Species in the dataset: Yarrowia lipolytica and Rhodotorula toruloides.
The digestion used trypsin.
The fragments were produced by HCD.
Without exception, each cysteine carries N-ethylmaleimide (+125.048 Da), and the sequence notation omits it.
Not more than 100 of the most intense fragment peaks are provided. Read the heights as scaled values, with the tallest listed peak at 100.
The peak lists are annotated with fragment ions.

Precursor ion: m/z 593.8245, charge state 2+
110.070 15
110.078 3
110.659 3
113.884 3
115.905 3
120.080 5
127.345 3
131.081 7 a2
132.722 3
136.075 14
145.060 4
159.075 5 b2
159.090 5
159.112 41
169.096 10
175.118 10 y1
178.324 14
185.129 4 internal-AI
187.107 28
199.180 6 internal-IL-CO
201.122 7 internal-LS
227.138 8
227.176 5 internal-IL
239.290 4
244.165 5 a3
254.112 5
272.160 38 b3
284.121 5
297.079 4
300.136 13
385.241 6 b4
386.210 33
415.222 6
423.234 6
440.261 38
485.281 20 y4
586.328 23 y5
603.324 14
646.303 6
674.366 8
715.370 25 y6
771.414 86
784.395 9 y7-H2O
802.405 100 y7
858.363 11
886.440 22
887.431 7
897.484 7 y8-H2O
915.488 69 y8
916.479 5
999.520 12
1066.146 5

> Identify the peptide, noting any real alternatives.
SAILSETPNVR - very strong

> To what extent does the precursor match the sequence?
-0.8 ppm, based on a calculated m/z of 593.8250.

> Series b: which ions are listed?
b2, b3 and b4.

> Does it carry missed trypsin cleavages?
No.

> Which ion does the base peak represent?
m/z 802.405 = y7; the last 7 residues (SETPNVR), charge 1+.